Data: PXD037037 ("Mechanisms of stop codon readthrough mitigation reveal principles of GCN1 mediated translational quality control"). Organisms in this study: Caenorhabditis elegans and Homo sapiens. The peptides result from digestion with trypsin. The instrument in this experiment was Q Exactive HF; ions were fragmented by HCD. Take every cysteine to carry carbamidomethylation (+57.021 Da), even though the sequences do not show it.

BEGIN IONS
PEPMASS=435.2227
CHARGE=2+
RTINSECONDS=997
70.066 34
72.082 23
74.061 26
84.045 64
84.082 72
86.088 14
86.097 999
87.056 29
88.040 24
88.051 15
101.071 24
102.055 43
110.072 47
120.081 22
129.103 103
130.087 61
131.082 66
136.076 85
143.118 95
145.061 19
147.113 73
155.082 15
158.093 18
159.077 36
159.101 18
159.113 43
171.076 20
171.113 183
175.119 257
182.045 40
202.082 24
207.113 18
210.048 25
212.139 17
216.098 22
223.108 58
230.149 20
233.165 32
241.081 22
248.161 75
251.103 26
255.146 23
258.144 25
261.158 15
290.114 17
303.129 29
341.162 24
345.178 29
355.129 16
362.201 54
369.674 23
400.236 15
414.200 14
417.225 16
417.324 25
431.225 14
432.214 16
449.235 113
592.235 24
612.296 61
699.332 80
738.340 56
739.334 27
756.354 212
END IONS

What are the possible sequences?
LGSYSNTK
How sure: almost certain, 99%

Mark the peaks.
- 147.113: y1
- 248.161: y2
- 362.201: y3
- 449.235: y4
- 612.296: y5
- 699.332: y6
- 756.354: y7
- 171.113: b2
- 258.144: b3
- 129.103: y1-H2O
- 130.087: y1-NH3
- 345.178: y3-NH3
- 431.225: y4-H2O
- 432.214: y4-NH3
- 341.162: y6-H2O^2
- 738.340: y7-H2O
- 739.334: y7-NH3
- 369.674: y7-H2O^2
- 143.118: a2
- 230.149: a3
- 145.061: internal GS
- 202.082: internal SN
- 216.098: internal NT
- 223.108: internal SY-CO
- 251.103: internal SY
- 303.129: internal SNT
- 74.061: immonium T
- 84.082: immonium K-NH3
- 86.097: immonium L/I
- 87.056: immonium N
- 136.076: immonium Y

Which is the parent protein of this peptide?
Aspartic protease 6 (asp-6, O01530, Caenorhabditis elegans), residues 263 to 270.

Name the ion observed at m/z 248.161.
m/z 248.161, ion y2, the last 2 residues (TK), charge 1+.